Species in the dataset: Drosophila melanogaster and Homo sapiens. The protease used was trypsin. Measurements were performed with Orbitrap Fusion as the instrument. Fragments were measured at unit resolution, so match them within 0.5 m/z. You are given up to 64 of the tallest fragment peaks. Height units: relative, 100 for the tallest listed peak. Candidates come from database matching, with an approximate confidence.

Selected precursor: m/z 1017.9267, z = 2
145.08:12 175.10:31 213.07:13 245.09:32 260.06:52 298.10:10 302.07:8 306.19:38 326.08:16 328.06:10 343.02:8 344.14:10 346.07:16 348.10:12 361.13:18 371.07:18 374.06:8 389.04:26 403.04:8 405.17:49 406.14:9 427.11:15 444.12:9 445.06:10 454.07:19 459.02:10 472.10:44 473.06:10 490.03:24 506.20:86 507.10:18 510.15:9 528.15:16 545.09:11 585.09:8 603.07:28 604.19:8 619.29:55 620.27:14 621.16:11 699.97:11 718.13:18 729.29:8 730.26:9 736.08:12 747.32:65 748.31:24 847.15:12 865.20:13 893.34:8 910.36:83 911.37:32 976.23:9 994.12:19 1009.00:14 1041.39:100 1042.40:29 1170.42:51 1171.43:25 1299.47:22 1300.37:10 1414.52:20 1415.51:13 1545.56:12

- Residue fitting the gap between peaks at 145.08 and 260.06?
  They sit 114.98 apart, and that matches aspartate (D) (residue mass 115.03).

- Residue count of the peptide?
  It contains 17 residues.

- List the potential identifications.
  1. SGDETMDEEMYQLTVMR (0.99)

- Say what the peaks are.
  y1 +R at 175.10 | y2 +M at 306.19 | y3 +V at 405.17 | y4 +T at 506.20 | y5 +L at 619.29 | y6 +Q at 747.32 | y7 +Y at 910.36 | y8 +M at 1041.39 | y9 +E at 1170.42 | y10 +E at 1299.47 | y11 +D at 1414.52 | y12 +M at 1545.56 | b2 +SG at 145.08 | b3 +D at 260.06 | b4 +E at 389.04 | b5 +T at 490.03 | b6 +M at 621.16 | b7 +D at 736.08 | b8 +E at 865.20 | b9 +E at 994.12 | y6-18 at 729.29 | y6-17 at 730.26 | y7-17 at 893.34 | b4-18 at 371.07 | b5-18 at 472.10 | b6-18 at 603.07 | b7-18 at 718.13 | b8-18 at 847.15 | b9-18 at 976.23 | a4 at 361.13 | precursor-18(2+) at 1009.00 | y3 13C at 406.14 | b5-18 13C at 473.06 | y4 13C at 507.10 | b6-18 13C at 604.19 | y5 13C at 620.27 | y6 13C at 748.31 | y7 13C at 911.37 | y8 13C at 1042.40 | y9 13C at 1171.43 | y10 13C at 1300.37 | y11 13C at 1415.51

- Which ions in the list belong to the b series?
  b2, b3, b4, b5, b6, b7, b8 and b9.

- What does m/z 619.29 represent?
  The signal at m/z 619.29 is annotated y5: the last 5 residues (LTVMR), charge 1+.